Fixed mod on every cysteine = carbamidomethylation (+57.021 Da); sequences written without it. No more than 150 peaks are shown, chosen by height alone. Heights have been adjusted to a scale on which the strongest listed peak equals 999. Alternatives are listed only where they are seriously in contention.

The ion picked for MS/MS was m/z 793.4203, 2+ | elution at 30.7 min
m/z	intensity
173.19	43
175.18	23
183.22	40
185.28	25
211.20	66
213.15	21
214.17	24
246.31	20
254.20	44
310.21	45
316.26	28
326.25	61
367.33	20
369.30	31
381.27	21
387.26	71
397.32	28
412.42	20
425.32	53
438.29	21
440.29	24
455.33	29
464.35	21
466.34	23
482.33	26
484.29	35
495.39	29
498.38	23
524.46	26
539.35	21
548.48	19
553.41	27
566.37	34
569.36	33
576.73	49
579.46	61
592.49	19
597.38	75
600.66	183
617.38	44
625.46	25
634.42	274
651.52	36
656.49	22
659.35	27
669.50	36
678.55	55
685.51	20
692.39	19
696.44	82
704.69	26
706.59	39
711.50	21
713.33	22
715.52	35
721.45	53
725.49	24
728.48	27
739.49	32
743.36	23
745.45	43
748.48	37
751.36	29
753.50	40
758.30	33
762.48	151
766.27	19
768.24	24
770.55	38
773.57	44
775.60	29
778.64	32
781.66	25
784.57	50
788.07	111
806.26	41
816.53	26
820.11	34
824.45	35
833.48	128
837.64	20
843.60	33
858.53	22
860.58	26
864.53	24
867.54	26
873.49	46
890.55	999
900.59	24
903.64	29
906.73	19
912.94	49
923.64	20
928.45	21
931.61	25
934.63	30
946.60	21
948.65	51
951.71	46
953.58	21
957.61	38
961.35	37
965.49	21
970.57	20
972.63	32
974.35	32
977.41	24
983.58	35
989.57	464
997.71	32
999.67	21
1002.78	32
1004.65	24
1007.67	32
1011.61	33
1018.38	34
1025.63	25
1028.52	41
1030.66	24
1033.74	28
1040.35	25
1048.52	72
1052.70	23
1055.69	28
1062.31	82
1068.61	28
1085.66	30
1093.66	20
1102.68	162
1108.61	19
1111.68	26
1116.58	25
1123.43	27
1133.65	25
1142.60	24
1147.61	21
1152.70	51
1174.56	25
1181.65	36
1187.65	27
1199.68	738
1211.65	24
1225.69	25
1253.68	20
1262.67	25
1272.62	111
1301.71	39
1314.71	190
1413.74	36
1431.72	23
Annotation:
| m/z | ion |
|---|---|
| 175.18 | y1 |
| 634.42 | y5 |
| 762.48 | y6 |
| 833.48 | y7 |
| 890.55 | y8 |
| 989.57 | y9 |
| 1102.68 | y10 |
| 1199.68 | y11 |
| 600.66 | y11^2+ |
| 1314.71 | y12 |
| 1413.74 | y13 |
| 173.19 | b2 |
| 387.26 | b4 |
| 484.29 | b5 |
| 597.38 | b6 |
| 696.44 | b7 |
| 753.50 | b8 |
| 824.45 | b9 |
| 617.38 | y5-NH3 |
| 745.45 | y6-NH3 |
| 873.49 | y8-NH3 |
| 1085.66 | y10-NH3 |
| 254.20 | b3-H2O |
| 369.30 | b4-H2O |
| 466.34 | b5-H2O |
| 579.46 | b6-H2O |
| 934.63 | b10-H2O |
| 569.36 | a6 |
Hits:
1) ATVDPLVGAQPYQAR | 0.99
PTMs: none; Formula: C70H112N20O22; Share of listed intensity explained: 52%; Cleavages seen: 10 of 14; Observed mass: 1584.826 Da; Order not shown by the fragments: A1-T2, P11-A14

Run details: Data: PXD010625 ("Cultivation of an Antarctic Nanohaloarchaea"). Sample conditions: run type: fraction series; organism: Candidatus Nanohaloarchaeum antarcticus with Halorubrum lacusprofundi (enrichment co-culture); material: cells (whole cell protein extract); extract: SDS-PAGE gel slice, in-gel trypsin digest; fraction: gel slice below 52 kDa. Digest: trypsin. The instrument was Orbitrap Fusion Lumos. The fragment scans are low resolution (about ±0.5 m/z).